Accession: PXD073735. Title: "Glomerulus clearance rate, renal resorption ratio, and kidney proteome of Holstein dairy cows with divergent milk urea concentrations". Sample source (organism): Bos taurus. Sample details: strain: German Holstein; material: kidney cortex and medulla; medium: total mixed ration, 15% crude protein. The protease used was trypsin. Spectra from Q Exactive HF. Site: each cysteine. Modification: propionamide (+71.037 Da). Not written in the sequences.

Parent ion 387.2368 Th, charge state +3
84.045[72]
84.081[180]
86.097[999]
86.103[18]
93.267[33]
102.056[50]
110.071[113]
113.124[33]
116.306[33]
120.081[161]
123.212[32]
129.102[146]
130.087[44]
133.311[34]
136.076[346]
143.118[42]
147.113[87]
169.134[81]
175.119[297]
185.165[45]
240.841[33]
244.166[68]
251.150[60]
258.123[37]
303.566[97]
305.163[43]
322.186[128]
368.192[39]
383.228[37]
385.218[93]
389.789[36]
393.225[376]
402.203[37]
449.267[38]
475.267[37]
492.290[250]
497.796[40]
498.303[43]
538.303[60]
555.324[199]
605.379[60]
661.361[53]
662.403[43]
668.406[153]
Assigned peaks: L/I immonium at 86.10; y3 at 393.23; y1 at 175.12; y4 at 492.29; b6 at 555.32; K-NH3 immonium at 84.08; b3-H2O^2+ at 120.08; b7 at 668.41; y2 at 322.19; b4 at 385.22; Q-NH3 immonium at 84.05; b6-NH3 at 538.30; y5 at 605.38; y6 at 662.40; y2-NH3 at 305.16; b5 at 498.30; b4-NH3 at 368.19; y4-NH3 at 475.27
Ranking:
1. KGAQLGLVAFR, almost certain, 99%
Formula: C53H90N16O13
Precursor error: +1.1 ppm
Intensity explained: 66%
Bonds covered: 7 of 10
From protein: Mitochondrial chaperone BCS1 (BCS1L, Q5E9H5)
Location: 34-44
Species: Bos taurus
Measured neutral mass: 1158.689 Da
Order taken from the database: K1-Q4